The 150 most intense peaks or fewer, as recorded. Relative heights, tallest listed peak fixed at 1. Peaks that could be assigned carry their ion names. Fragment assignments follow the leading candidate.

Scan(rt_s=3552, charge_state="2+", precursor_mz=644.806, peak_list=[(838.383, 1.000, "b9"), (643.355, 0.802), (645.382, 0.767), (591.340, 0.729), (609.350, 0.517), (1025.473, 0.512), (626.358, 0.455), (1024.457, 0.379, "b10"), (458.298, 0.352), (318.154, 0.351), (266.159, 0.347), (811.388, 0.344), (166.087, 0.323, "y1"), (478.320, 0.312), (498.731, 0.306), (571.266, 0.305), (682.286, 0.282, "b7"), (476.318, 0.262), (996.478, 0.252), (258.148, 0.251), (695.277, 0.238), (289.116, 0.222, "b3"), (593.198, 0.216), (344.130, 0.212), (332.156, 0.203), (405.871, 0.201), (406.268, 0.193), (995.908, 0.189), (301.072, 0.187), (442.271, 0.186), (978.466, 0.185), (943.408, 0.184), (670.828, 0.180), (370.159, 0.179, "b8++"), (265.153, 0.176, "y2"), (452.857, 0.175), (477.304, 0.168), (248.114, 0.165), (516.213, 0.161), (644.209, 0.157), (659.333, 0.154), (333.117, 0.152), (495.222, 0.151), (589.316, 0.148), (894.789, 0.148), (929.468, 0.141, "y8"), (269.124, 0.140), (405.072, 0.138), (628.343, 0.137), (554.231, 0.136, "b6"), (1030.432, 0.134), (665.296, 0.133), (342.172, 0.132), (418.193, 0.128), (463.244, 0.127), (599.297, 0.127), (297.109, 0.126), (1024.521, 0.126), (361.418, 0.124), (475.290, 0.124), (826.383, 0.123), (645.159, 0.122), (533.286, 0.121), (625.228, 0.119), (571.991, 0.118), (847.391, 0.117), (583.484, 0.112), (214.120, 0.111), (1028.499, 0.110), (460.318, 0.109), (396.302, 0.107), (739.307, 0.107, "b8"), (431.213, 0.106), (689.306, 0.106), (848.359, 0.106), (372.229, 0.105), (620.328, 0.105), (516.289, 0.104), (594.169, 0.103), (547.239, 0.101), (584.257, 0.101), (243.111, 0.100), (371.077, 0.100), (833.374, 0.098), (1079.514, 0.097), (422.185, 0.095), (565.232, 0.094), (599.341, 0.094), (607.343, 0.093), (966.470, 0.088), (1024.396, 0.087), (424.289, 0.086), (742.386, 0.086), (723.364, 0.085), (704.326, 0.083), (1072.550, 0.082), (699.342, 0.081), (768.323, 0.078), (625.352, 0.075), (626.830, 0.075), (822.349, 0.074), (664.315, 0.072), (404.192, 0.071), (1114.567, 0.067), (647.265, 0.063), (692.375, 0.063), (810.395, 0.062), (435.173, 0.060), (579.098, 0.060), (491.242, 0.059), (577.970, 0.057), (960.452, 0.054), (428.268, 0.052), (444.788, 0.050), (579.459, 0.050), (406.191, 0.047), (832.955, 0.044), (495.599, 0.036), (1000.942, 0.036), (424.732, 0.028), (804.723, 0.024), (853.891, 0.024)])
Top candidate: SSNAGHQGVWVF
How sure: almost certain, 99%
Modifications: none
Elemental formula: C58H81N17O17
Bond coverage: 8 of 11
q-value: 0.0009
Protein's organism: Mus musculus
Peptide ends: one end was not made by the enzyme

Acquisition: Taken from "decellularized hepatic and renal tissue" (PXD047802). This one is from Mus musculus. Digested with trypsin. The instrument was impact II.